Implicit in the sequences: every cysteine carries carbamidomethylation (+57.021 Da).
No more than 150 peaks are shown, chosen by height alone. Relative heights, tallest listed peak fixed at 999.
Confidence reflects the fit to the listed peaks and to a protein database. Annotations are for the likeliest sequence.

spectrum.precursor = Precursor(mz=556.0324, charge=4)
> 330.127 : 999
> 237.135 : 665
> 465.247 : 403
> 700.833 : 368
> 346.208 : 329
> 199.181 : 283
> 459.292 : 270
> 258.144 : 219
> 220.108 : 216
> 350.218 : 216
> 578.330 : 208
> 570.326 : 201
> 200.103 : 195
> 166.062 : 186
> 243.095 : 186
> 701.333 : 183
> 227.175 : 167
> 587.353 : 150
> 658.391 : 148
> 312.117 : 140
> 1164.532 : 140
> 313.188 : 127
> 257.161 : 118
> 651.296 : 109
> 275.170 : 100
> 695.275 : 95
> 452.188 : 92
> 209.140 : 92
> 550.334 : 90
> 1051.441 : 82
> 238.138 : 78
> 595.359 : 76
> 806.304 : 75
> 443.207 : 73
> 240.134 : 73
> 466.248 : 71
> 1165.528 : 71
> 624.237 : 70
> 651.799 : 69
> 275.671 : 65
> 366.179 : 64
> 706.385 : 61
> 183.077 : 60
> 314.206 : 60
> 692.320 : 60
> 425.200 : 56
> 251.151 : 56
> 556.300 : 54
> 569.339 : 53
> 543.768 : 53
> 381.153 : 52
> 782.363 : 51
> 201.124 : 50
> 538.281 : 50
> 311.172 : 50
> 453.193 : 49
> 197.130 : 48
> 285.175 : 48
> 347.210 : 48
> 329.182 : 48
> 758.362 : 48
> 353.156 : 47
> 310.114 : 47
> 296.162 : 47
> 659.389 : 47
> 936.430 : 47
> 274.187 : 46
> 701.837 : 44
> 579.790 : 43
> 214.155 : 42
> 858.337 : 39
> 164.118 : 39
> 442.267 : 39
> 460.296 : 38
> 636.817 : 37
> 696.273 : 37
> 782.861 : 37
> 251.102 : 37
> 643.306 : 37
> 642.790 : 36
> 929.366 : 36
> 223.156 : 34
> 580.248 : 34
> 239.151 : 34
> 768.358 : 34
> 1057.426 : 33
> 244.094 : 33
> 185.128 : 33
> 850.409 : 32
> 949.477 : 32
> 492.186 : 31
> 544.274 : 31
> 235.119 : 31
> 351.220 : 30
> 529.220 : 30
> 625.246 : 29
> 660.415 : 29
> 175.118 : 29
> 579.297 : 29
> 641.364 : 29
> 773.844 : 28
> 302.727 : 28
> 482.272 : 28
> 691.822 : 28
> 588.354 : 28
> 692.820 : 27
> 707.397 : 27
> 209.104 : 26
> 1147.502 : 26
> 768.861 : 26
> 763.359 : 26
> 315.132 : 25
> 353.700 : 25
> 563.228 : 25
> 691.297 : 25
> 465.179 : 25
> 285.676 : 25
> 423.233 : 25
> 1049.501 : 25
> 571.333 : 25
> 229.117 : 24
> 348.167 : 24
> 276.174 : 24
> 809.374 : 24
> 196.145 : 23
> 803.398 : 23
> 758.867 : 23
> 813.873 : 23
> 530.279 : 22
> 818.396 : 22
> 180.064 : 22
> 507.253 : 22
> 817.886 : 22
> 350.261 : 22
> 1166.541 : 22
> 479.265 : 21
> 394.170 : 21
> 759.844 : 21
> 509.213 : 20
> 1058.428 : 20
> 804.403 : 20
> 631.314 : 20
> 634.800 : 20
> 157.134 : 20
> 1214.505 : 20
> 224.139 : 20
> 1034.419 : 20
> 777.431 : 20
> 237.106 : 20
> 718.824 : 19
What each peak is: y2 +QK 275.170; y3 +A 346.208; y4 +I 459.292; y5 +Q 587.353; y6 +A 658.391; y11++ 636.817; y14++ +AGD 758.362; y17++ +DIQ 936.430; b2 +VH 237.135; b3 +L 350.218; b4 +D 465.247; b5 +I 578.330; b6 +Q 706.385; b6++ 353.700; b7 +A 777.431; b9 +GD 949.477; b10++ +H 543.768; b11++ +A 579.297; b12++ +Q 643.306; b13++ +D 700.833; b14++ +Y 782.363; b15++ +A 817.886; y2-H2O 257.161; y2-NH3 258.144; y3-NH3 329.182; y4-NH3 442.267; y5-NH3 570.326; y6-NH3 641.364; y15-NH3++ 813.873; b12-NH3++ 634.800; b13-H2O++ 691.822; b13-NH3++ 692.320; b14-NH3++ 773.844; b15-NH3++ 809.374; a2 209.140; a5 550.334; IA-CO internal 157.134; IA internal 185.128; QA internal 200.103; LD-CO internal 201.124; HA internal 209.104; HL-CO internal 223.156; LD internal 229.117; QD internal 244.094; HL internal 251.151; GDH internal 310.114; IQA internal 313.188; AQD internal 315.132; HLD internal 366.179; AGDH internal 381.153; DHAQ internal 452.188; b2 iso1 238.138; y2 iso1 276.174; y3 iso1 347.210; b3 iso1 351.220; DHAQ internal iso1 453.193; y4 iso1 460.296; b4 iso1 466.248; b10++ iso1 544.274; y5-NH3 iso1 571.333; y5 iso1 588.354; y6 iso1 659.389; b13-NH3++ iso1 692.820; b13++ iso1 701.333; b13++ iso2 701.837; y14++ iso1 758.867; b14++ iso1 782.861
Interpretation: VHLDIQAGDHAQDYAQIAQK, 0.99
Calculated mass: 2220.0923 Da | Precursor error: +3.7 ppm | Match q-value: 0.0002 | Protein: GOLD domain-containing protein (tmed-4, Q9U1Z4) | Position in protein: 115-134 | Protein's organism: Caenorhabditis elegans

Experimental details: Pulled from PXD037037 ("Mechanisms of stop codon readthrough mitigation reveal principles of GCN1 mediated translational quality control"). The study's record names Caenorhabditis elegans and Homo sapiens. Digestion protease: trypsin. Setup: Q Exactive HF, HCD.